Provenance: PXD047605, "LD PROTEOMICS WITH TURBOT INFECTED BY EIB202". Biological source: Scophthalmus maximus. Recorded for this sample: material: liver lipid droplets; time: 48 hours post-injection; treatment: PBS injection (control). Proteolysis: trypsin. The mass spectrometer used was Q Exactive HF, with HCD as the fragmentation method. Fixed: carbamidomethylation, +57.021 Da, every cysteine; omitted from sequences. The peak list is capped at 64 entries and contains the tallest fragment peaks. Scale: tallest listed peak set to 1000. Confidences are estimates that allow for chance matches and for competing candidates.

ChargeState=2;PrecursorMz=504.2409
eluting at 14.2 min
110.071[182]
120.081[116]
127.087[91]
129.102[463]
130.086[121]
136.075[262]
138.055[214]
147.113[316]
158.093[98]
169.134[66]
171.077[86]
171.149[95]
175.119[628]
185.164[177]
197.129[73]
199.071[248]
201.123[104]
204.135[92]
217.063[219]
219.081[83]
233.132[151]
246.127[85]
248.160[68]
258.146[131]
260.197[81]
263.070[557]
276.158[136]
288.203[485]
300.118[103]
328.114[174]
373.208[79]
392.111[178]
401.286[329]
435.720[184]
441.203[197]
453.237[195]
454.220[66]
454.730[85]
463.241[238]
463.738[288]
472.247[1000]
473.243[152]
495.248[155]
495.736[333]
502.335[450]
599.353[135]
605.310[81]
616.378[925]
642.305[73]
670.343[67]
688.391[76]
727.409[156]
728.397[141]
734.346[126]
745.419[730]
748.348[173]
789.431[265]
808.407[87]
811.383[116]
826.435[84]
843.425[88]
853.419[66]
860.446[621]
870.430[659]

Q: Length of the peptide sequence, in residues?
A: The peptide is 8 residues long.

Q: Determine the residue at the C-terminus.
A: Arginine, symbol R.

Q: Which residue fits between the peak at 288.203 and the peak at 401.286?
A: That is a gap of 113.083, so it matches leucine or isoleucine (L/I) (residue mass 113.084).

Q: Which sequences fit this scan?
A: M[+15.9949]DENTLLR - 90%

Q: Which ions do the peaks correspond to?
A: y1-NH3 = 158.093 | y1 = 175.119 | b2-CH4SO = 199.071 | b2 = 263.070 | y2 = 288.203 | b3-CH4SO = 328.114 | b3 = 392.111 | y3 = 401.286 | precursor-CH4SO++ = 472.247 | precursor-NH3++ = 495.736 | y4 = 502.335 | y5-NH3 = 599.353 | y5 = 616.378 | y6-H2O = 727.409 | y6-NH3 = 728.397 | y6 = 745.419 | y7-NH3 = 843.425 | y7 = 860.446

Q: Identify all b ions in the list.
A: b2 and b3.

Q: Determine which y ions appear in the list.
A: y1, y2, y3, y4, y5, y6 and y7.